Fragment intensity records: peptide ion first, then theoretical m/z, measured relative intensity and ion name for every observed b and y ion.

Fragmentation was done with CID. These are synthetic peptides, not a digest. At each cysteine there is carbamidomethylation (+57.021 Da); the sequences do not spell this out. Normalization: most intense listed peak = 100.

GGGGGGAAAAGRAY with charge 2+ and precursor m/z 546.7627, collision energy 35
182.08, 6 y1
229.09, 2 b4
253.12, 11 y2
286.11, 4 b5
343.14, 3 b6
409.22, 11 y3
414.17, 10 b7
420.71, 29 b12++
456.23, 100 b13++
461.23, 3 y11++
466.24, 73 y4
485.21, 21 b8
489.74, 6 y12++
537.28, 48 y5
556.25, 13 b9
608.32, 89 y6
627.28, 33 b10
679.35, 84 y7
684.31, 5 b11
750.39, 19 y8
807.41, 14 y9
840.41, 33 b12
864.43, 8 y10
911.44, 11 b13

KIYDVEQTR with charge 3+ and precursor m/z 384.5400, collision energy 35
175.12, 7 y1
202.62, 7 y3++
203.13, 3 b3++
242.19, 3 b2
260.64, 1 b4++
267.14, 18 y4++
276.17, 16 y2
310.18, 25 b5++
316.67, 4 y5++
374.70, 100 b6++
404.23, 80 y3
405.25, 18 b3
438.73, 17 b7++
455.72, 2 y7++
489.25, 3 b8++
512.26, 2 y8++
520.28, 51 b4
533.27, 36 y4
619.34, 50 b5
748.39, 8 b6

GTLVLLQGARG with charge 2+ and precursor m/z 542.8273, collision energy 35
232.14, 10 y2
272.16, 3 b3
303.18, 6 y3
360.20, 36 y4
371.23, 12 b4
407.25, 1 y8++
463.79, 5 y9++
484.31, 19 b5
488.26, 25 y5
505.31, 100 b10++
514.32, 7 y10++
597.40, 19 b6
601.34, 23 y6
714.43, 26 y7
725.46, 27 b7
782.48, 4 b8
813.49, 7 y8
853.51, 14 b9